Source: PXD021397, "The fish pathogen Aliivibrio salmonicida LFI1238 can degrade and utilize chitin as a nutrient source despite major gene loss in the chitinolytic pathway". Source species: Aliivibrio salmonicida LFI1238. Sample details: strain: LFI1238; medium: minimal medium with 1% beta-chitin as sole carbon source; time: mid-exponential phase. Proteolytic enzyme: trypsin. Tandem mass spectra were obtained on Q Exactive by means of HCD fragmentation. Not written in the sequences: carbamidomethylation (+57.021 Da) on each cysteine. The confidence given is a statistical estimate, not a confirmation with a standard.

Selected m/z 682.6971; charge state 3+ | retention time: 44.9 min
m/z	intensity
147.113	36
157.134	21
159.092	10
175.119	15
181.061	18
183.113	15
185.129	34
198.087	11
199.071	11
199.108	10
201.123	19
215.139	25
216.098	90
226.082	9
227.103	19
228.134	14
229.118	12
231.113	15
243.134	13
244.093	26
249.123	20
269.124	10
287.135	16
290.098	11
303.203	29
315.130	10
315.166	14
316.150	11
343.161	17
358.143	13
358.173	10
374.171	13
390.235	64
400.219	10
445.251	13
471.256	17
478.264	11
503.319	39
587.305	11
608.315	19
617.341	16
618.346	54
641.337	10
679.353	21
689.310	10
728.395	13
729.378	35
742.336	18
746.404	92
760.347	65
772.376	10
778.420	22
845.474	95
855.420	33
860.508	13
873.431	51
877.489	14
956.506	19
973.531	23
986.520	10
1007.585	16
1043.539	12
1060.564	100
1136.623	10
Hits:
- LASQASSDLISQVQDISGVK | very strong, 99%
Precursor error: +2.6 ppm; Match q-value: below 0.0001; From protein: Alanine--tRNA ligase (alaS, B6ENH9); Taxon: Aliivibrio salmonicida; Order taken from the database: L1-A2, S3-Q4, S6-D8, G18-V19
Assigned peaks: y(1) = 147.113, a(2) = 157.134, int. IS-H2O = 183.113, b(2) = 185.129, int. SQ-H2O = 198.087, int. IS = 201.123, int. SQ = 216.098, int. QV = 228.134, int. DL = 229.118, int. QD = 244.093, int. ASQ-H2O = 269.124, int. ASQ = 287.135, int. SSD = 290.098, y(3) = 303.203, int. SQV = 315.166, int. SDL = 316.150, int. VQD = 343.161, int. ASQA = 358.173, y(4) = 390.235, b(4) = 400.219, b(5) = 471.256, y(9)-H2O²⁺ = 478.264, y(5) = 503.319, y(6) = 618.346, y(7)-H2O = 728.395, y(7)-NH3 = 729.378, b(8)-H2O = 742.336, y(7) = 746.404, b(8) = 760.347, y(8) = 845.474, b(9)-H2O = 855.420, b(9) = 873.431, y(9)-NH3 = 956.506, y(9) = 973.531, b(10) = 986.520, y(10)-NH3 = 1043.539, y(10) = 1060.564
Further peaks fit a co-eluting peptide: EFNEALVHQVVVAYAAGAR, 3+, precursor 682.03. Ions: y(1) = 175.119, y(5) = 445.251, y(6) = 608.315, y(7) = 679.353, y(8) = 778.420, y(9) = 877.489